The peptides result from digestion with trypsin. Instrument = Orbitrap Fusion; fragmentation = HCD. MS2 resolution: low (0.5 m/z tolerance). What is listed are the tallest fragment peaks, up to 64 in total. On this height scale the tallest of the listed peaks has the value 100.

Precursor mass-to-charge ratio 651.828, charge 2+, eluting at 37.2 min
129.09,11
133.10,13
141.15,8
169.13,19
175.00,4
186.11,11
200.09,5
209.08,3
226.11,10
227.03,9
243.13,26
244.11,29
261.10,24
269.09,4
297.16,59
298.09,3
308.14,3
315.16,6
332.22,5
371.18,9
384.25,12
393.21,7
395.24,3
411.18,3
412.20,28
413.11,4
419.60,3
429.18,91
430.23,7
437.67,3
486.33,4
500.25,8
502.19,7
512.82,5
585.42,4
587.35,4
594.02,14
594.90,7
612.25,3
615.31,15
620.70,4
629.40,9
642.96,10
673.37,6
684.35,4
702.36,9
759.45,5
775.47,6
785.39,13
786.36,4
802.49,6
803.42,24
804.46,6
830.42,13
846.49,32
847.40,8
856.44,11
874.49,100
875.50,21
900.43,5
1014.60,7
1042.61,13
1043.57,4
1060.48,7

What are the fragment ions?
133.10,y1
261.10,y2
332.22,y3
429.18,y4
500.25,y5
371.18,b3
502.19,b4
615.31,b5
702.36,b6
803.42,b7
874.49,b8
1042.61,b10
243.13,y2-H2O
244.11,y2-NH3
315.16,y3-NH3
411.18,y4-H2O
412.20,y4-NH3
684.35,b6-H2O
785.39,b7-H2O
856.44,b8-H2O
129.09,a1
587.35,a5
775.47,a7
846.49,a8
1014.60,a10
642.96,precursor-H2O^2
413.11,y4-NH3 M+1
430.23,y4 M+1
804.46,b7 M+1
875.50,b8 M+1
1043.57,b10 M+1

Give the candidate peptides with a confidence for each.
RVDMLSTAPAQN
Match probability: 0.99

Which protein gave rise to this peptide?
Ribose 5-phosphate isomerase (NS258_08525, A0A147J9I4, Sphingomonas sanguinis), residues 136 to 147 (not unique: other genes encoding it, 2).